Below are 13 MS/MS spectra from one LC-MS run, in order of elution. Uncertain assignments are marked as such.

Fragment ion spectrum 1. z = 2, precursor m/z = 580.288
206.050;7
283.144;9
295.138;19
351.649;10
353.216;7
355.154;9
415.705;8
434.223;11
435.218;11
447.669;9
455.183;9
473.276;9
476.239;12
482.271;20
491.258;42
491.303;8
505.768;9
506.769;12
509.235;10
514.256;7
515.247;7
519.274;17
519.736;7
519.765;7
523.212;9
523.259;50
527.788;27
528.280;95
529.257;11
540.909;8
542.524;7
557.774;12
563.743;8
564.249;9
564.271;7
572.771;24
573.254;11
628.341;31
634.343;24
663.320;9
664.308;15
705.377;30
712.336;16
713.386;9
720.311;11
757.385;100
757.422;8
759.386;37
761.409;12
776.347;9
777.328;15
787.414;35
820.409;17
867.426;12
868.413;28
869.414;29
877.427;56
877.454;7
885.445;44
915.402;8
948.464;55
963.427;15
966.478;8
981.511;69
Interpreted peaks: 283.144 [b3], 434.223 [y4], 455.183 [b5], 514.256 [y11-H2O^2], 523.259 [y11^2], 634.343 [y6], 705.377 [y7], 820.409 [y8], 877.427 [y9], 948.464 [y10]
Sequences that fit:
#1 (cam)-GPAGDATVASEK: fairly confident, 85%
#2 none of these: doubtful, 15%

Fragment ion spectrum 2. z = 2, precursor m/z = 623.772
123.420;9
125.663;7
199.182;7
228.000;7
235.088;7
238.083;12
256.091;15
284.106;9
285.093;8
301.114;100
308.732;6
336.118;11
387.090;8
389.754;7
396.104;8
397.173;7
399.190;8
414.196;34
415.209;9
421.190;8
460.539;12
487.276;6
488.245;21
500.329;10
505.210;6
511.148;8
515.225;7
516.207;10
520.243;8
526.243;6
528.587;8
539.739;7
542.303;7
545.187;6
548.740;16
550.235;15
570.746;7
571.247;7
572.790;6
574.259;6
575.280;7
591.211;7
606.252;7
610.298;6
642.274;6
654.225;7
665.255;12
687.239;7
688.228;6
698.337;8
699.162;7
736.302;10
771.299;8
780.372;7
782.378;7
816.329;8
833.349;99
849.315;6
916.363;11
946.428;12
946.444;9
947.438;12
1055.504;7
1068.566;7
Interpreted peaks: 301.114 [b2], 397.173 [b3-NH3], 414.196 [b3], 421.190 [y3], 550.235 [y4], 665.255 [y5], 687.239 [PADEC(cam)N internal], 736.302 [y6], 816.329 [y7-NH3], 833.349 [y7], 946.428 [y8], 947.438 [y8+i]
Sequences that fit:
#1 (cam)-DQLPADEC(cam)NK: leaning, 70%
#2 none of these: doubtful, 30%

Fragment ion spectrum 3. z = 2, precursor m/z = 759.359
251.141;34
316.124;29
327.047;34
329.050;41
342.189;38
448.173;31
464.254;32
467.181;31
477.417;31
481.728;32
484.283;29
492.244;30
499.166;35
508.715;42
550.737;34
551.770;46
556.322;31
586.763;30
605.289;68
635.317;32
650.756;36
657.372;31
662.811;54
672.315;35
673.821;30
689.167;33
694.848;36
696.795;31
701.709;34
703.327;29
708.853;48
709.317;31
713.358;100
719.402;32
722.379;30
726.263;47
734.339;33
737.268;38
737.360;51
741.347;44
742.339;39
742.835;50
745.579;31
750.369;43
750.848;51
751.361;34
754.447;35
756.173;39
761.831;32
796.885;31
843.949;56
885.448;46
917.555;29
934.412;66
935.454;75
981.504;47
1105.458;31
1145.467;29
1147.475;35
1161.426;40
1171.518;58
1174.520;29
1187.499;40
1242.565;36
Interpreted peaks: 342.189 [b2], 605.289 [y5], 672.315 [b11^2], 713.358 [b5], 734.339 [y6], 750.369 [precursor-H2O^2], 750.848 [precursor-NH3^2], 934.412 [y8], 1171.518 [b9], 1242.565 [b10]
Sequences that fit:
#1 (cam)-RQLEEAEEEATR: tentative, 40%
#2 RQLE(cam)EAEEEATR: doubtful, 15%
#3 none of these: tentative, 45%

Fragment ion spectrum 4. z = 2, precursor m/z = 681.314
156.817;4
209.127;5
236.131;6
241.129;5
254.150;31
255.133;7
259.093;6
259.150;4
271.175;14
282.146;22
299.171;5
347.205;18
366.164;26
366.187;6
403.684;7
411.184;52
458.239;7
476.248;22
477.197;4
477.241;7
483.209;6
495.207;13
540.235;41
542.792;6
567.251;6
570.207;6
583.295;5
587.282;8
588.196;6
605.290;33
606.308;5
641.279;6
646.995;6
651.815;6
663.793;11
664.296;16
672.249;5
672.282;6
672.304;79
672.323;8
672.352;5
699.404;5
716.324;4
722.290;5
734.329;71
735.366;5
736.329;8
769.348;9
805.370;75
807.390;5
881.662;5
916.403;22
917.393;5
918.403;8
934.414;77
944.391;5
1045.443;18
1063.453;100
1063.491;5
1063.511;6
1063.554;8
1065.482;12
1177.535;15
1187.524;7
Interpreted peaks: 259.093 [EE internal], 271.175 [a2], 282.146 [b2-NH3], 299.171 [b2], 347.205 [y3], 411.184 [b3-NH3], 458.239 [y4-H2O], 476.248 [y4], 540.235 [b4-NH3], 587.282 [y5-H2O], 605.290 [y5], 672.304 [precursor-H2O^2], 716.324 [y6-H2O], 734.329 [y6], 805.370 [y7], 916.403 [y8-H2O], 917.393 [y8-NH3], 934.414 [y8], 1045.443 [y9-H2O], 1063.453 [y9], 1187.524 [b10]
Sequences that fit:
#1 (cam)-QLEEAEEEATR: tentative, 55%
#2 none of these: tentative, 45%

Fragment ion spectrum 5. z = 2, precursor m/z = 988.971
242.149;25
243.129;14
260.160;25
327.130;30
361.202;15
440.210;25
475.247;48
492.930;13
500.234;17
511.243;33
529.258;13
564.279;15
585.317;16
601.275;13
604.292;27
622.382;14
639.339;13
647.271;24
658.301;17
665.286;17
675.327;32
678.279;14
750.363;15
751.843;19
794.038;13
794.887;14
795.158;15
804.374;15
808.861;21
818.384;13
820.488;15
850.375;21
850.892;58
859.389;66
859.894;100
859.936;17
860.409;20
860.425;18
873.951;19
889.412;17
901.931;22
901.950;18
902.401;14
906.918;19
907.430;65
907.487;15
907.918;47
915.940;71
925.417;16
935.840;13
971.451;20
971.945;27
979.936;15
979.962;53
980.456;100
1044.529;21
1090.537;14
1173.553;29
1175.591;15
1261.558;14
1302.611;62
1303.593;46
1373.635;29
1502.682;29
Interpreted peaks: 242.149 [b2], 243.129 [y2-NH3], 260.160 [y2], 361.202 [y3], 475.247 [y4], 500.234 [b4], 604.292 [y5], 647.271 [b5], 658.301 [y6-NH3], 675.327 [y6], 751.843 [b12^2], 804.374 [y7], 808.861 [b13^2], 850.375 [b14-H2O^2], 859.389 [b14^2], 859.894 [b14^2+i], 906.918 [b15-H2O^2], 915.940 [b15^2], 979.962 [precursor-H2O^2], 980.456 [precursor-NH3^2], 1173.553 [b9], 1302.611 [b10], 1373.635 [b11], 1502.682 [b12]
Sequences that fit:
#1 LQEEM(ox)LQREEAENTLQ: confident, 99%

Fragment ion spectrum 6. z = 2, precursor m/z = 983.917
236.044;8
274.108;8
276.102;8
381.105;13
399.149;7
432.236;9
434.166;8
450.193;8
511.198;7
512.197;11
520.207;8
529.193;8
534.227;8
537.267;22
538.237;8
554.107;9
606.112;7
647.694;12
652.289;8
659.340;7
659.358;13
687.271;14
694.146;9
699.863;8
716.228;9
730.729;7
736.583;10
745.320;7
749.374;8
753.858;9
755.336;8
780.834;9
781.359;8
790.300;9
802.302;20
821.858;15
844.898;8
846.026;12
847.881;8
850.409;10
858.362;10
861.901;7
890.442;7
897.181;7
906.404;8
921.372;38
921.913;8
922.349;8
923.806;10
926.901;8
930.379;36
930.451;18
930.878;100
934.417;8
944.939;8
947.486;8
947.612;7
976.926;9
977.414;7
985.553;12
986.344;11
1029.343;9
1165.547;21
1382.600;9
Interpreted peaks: 274.108 [b2], 537.267 [y4], 652.289 [y5], 687.271 [b5], 802.302 [b6], 1165.547 [y10]
Sequences that fit:
#1 (cam)-DTFEHDPSESIDEFNK: doubtful, 30%
#2 none of these: leaning, 70%

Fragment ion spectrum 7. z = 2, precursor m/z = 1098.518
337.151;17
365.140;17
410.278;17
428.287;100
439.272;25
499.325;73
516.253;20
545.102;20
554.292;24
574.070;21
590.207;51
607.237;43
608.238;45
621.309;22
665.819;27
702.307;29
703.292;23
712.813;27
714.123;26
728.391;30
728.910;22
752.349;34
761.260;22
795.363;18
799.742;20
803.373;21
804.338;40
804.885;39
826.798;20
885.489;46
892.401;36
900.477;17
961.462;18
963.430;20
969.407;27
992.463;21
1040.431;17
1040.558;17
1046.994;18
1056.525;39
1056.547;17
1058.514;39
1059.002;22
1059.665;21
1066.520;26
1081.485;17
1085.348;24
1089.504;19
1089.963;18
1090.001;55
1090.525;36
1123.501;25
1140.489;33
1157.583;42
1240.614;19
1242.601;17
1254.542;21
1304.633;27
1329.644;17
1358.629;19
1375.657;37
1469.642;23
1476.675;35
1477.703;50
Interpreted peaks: 410.278 [y4-H2O], 428.287 [y4], 499.325 [y5], 590.207 [b5-NH3], 607.237 [b5], 702.307 [b6-H2O], 703.292 [b6-NH3], 728.391 [y7], 804.338 [b7-NH3], 892.401 [b8], 1056.525 [y11], 1089.504 [precursor-H2O^2], 1090.001 [precursor-NH3^2], 1140.489 [b10], 1157.583 [y12], 1240.614 [y13-CH4SO], 1304.633 [y13], 1358.629 [y14-NH3], 1375.657 [y14]
Sequences that fit:
#1 QSFDEITAM(ox)TGDGVNDAPALK: fairly confident, 90%

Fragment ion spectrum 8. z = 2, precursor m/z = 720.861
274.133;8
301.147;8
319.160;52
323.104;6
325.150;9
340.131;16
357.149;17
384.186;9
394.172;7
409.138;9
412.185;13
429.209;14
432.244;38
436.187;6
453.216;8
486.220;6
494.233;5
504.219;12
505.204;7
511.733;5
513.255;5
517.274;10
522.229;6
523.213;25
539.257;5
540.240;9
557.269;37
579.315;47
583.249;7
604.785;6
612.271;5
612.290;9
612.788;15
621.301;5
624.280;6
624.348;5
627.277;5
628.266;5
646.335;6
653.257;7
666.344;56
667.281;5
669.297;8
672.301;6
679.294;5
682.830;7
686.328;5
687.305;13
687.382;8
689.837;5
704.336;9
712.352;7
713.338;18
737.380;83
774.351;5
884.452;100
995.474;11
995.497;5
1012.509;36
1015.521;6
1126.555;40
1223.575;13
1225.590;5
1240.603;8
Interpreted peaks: 301.147 [y2-H2O], 319.160 [y2], 357.149 [NNQ internal], 412.185 [b4-NH3], 429.209 [b4], 432.244 [y3], 453.216 [FASF internal], 504.219 [NNQF internal], 539.257 [b5-H2O], 540.240 [b5-NH3], 557.269 [b5], 579.315 [y4], 612.290 [y10-NH3^2], 666.344 [y5], 686.328 [b6-H2O], 687.305 [b6-NH3], 704.336 [b6], 712.352 [precursor-NH3^2], 737.380 [y6], 884.452 [y7], 995.474 [y8-NH3], 1012.509 [y8], 1126.555 [y9], 1223.575 [y10-NH3], 1240.603 [y10]
Sequences that fit:
#1 SLNNQFASFID(cam)K: leaning, 70%
#2 none of these: doubtful, 30%

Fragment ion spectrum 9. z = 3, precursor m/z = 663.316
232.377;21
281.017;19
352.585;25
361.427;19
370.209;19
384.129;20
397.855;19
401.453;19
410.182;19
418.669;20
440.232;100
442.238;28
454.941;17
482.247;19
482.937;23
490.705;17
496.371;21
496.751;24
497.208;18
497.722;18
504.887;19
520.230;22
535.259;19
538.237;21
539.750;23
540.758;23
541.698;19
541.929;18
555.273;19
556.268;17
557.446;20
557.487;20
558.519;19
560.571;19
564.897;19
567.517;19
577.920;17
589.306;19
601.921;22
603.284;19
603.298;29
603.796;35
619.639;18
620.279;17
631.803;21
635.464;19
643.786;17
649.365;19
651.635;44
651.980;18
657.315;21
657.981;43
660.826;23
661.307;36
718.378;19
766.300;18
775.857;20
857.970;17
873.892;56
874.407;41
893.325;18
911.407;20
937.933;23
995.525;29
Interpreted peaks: 370.209 [b3], 440.232 [y3], 538.237 [y4-NH3], 555.273 [y4], 657.315 [precursor-H2O^3], 660.826 [y11-H2O^2], 873.892 [y14^2], 937.933 [y15^2], 995.525 [y8]
Sequences that fit:
#1 LQQELDDLLVDLDHQR with a calcium ion in place of two protons (+37.947 Da) (unlocalised): doubtful, 30%
#2 none of these: leaning, 70%

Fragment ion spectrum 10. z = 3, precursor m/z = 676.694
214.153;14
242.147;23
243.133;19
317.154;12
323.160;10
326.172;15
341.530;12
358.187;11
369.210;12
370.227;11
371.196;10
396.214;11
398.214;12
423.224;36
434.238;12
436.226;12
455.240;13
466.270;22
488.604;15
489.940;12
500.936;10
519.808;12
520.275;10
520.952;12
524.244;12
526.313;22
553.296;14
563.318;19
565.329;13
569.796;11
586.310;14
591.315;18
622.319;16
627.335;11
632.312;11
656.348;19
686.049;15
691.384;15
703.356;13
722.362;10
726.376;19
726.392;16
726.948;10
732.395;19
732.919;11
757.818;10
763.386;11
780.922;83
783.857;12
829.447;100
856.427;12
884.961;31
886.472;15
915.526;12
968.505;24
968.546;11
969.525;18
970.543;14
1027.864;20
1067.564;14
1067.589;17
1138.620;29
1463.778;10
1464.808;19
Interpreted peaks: 214.153 [a2], 242.147 [b2], 326.172 [PLD internal], 371.196 [b3], 423.224 [PPLD internal], 520.275 [PPPLD internal], 526.313 [y4], 591.315 [PPPLDA internal], 627.335 [y11^2], 726.392 [y6], 732.395 [y13^2], 780.922 [y14^2], 829.447 [y15^2], 884.961 [y16-H2O^2], 968.505 [y8], 1067.589 [y9], 1138.620 [y10], 1463.778 [y13]
Sequences that fit:
#1 (cam)-AIEPPPLDAVIEAEHTLR: leaning, 65%
#2 none of these: doubtful, 35%

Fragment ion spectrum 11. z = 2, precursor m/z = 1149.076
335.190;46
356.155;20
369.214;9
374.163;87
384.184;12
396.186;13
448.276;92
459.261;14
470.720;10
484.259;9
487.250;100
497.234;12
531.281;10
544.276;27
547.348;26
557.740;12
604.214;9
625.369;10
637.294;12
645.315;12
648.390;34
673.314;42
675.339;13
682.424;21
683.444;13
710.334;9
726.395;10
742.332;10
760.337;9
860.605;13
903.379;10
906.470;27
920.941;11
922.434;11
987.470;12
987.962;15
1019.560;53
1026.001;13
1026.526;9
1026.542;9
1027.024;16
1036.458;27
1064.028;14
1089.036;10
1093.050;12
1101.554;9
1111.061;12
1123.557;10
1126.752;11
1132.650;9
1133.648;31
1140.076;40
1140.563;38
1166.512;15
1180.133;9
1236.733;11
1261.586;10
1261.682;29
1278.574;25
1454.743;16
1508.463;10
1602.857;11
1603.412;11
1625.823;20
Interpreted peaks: 335.190 [y3], 356.155 [b3-H2O], 374.163 [b3], 448.276 [y4], 487.250 [b4], 544.276 [b5], 547.348 [y5], 645.315 [a6], 648.390 [y6], 673.314 [b6], 742.332 [b7-H2O], 760.337 [b7], 906.470 [y8], 1019.560 [y9], 1026.526 [y18^2], 1027.024 [y18^2+i], 1036.458 [b9], 1132.650 [y10], 1140.076 [precursor-H2O^2], 1140.563 [precursor-NH3^2], 1261.682 [y11], 1278.574 [b11]
Sequences that fit:
#1 (cam)-TSQIGESFEEILEETVISTK: leaning, 75%
#2 none of these: doubtful, 25%

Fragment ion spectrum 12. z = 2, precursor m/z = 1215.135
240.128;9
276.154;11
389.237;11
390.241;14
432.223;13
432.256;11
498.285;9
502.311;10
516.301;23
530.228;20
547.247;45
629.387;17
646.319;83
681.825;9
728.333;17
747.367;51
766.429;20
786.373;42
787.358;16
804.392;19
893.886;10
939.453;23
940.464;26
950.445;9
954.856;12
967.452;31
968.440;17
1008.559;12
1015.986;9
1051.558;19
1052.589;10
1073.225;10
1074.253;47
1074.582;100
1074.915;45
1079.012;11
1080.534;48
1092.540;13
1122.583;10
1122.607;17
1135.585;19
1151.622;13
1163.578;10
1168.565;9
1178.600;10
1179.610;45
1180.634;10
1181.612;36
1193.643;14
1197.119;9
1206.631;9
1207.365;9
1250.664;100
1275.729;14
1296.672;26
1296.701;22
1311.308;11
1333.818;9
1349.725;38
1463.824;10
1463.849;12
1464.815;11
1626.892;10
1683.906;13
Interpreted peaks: 276.154 [y2], 389.237 [y3], 390.241 [YLL internal], 432.223 [b3], 530.228 [b4-NH3], 547.247 [b4], 646.319 [b5], 747.367 [b6], 766.429 [y6], 786.373 [b7-H2O], 787.358 [b7-NH3], 804.392 [b7], 939.453 [a8], 940.464 [a8+i], 967.452 [b8], 1008.559 [y8], 1080.534 [b9], 1122.607 [y9], 1179.610 [b10], 1193.643 [y10], 1206.631 [precursor-NH3^2], 1250.664 [y11], 1349.725 [y12]
Sequences that fit:
#1 (cam)-INFDVTGYIVGANIETYLLEK: leaning, 75%
#2 none of these: doubtful, 25%

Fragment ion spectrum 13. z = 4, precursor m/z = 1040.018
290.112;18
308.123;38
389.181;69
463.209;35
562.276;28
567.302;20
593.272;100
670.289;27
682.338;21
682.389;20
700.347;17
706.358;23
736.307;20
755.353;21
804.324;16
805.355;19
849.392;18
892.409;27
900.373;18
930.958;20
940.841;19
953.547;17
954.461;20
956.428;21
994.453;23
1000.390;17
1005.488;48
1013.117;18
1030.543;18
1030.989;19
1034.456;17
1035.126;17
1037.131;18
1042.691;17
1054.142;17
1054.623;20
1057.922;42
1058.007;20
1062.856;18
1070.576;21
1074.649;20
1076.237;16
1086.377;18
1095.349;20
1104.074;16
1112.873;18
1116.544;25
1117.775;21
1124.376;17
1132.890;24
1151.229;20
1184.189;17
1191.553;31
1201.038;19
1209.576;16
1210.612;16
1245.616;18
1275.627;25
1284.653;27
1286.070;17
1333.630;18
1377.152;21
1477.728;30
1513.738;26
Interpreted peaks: 290.112 [b2-H2O], 308.123 [b2], 389.181 [b3-H2O], 593.272 [b4], 706.358 [b5], 1151.229 [y31^3], 1209.576 [y20^2], 1333.630 [y22^2], 1377.152 [y23^2]
Sequences that fit:
#1 (cam)-YSVWIGGSILASLSTFQQMWISKQEYDESGPSIVHR: tentative, 40%
#2 none of these: tentative, 60%

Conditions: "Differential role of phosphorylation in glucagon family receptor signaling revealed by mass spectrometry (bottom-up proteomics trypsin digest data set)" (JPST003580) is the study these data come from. Source species: Homo sapiens. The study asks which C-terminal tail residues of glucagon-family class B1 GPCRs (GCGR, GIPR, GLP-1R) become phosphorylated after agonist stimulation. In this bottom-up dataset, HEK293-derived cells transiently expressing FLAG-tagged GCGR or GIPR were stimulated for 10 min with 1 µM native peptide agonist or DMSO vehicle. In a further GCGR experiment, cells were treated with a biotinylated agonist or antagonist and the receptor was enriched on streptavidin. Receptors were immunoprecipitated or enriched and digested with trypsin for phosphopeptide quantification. The sample: strain: FreeStyle 293-F; material: cells; treatment: vehicle (DMSO); time: 10 min. Proteins were proteolysed with trypsin.